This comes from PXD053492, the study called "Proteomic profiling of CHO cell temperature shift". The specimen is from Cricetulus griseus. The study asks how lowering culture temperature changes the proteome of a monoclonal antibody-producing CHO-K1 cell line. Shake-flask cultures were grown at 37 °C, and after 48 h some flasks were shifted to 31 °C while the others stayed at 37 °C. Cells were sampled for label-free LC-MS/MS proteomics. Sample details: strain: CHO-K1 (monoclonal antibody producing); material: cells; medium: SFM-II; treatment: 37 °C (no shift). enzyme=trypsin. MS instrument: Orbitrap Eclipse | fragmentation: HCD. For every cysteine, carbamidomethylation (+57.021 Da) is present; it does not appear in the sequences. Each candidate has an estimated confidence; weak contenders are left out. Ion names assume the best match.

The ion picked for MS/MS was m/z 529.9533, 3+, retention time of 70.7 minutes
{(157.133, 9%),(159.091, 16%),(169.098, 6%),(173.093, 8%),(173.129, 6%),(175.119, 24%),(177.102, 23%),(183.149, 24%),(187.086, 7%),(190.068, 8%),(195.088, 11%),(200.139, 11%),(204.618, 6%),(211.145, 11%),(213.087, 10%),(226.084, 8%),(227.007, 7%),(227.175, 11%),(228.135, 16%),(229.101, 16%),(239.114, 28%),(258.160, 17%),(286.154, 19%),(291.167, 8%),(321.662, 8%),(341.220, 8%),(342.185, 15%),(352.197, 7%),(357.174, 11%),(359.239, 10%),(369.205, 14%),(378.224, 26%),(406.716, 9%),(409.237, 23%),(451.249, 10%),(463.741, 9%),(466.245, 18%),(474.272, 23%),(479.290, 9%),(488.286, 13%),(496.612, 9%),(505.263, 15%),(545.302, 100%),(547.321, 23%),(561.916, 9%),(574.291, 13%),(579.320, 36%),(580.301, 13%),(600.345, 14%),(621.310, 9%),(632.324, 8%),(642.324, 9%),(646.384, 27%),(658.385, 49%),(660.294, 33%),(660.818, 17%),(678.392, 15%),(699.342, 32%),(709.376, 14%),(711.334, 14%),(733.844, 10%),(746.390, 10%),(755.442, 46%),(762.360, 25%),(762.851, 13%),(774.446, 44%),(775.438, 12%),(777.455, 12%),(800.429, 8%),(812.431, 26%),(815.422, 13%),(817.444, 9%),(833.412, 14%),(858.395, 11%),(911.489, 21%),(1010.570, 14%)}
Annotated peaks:
175.119,y1
359.239,y3
488.286,y4
545.302,y5
658.385,y6
755.442,y7
378.224,y7++
746.390,b6
833.412,b7
258.160,b2-H2O
642.324,b12-NH3++
357.174,internal-NLE
Sequence: FKNLENSPLGEALR
Confidence: near certain, 99%
Modified residues: none; Error: -2.3 ppm; Intensity explained: 26%; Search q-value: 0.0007; Observed mass: 1586.838 Da